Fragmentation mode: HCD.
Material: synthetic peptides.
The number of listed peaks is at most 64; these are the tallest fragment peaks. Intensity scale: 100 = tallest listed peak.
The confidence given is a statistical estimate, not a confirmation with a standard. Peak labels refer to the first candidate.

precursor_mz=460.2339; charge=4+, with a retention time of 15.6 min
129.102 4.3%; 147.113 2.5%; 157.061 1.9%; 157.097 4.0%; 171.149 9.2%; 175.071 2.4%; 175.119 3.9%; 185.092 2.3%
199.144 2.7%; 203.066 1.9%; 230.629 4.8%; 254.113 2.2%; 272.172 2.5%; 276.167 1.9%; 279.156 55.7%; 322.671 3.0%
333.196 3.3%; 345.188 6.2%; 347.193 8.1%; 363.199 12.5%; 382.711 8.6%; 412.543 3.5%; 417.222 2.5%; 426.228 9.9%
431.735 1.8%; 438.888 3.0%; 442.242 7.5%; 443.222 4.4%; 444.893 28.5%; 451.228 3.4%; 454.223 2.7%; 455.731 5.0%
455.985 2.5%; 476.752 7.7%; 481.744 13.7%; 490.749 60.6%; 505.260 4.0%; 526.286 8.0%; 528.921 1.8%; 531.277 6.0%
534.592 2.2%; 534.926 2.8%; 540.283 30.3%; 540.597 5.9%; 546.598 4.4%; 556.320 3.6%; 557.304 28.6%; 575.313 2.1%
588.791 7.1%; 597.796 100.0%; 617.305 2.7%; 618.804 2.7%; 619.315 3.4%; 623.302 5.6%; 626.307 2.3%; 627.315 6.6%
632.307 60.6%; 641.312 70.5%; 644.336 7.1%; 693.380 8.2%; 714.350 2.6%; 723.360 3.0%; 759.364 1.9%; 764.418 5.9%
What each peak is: y1 +R = 175.12 | y2 +T = 276.17 | y3 +S = 363.20 | y4++ +P = 230.63 | y5 +P = 557.30 | y5++ = 279.16 | y6 +S = 644.34 | y6++ = 322.67 | y7 +D = 759.36 | b5 = 556.32 | b6 +H = 693.38 | b6++ = 347.19 | b7 +A = 764.42 | b7++ = 382.71 | b8++ +S = 426.23 | b9++ +E = 490.75 | b10++ +V = 540.28 | b11++ +D = 597.80 | b12++ +S = 641.31 | y3-H2O = 345.19 | y4-H2O = 442.24 | y4-NH3 = 443.22 | y6-NH3 = 627.32 | b8-H2O++ = 417.22 | b9-H2O++ = 481.74 | b10-H2O++ = 531.28 | b11-H2O++ = 588.79 | b12-H2O++ = 632.31 | p-H2O++++ = 455.73 | int(SP-CO) = 157.10 | int(DS-CO) = 175.07 | int(SP) = 185.09 | int(DS) = 203.07 | p-H2O++++ isotope = 455.99
Best hit: LRTNAHASEVDSPPSTR, high
Mods: none
Molecular formula: C75H124N26O28
Calculated monoisotopic mass: 1836.9078 Da
Precursor mass error: -0.7 ppm
Share of listed intensity explained: 81%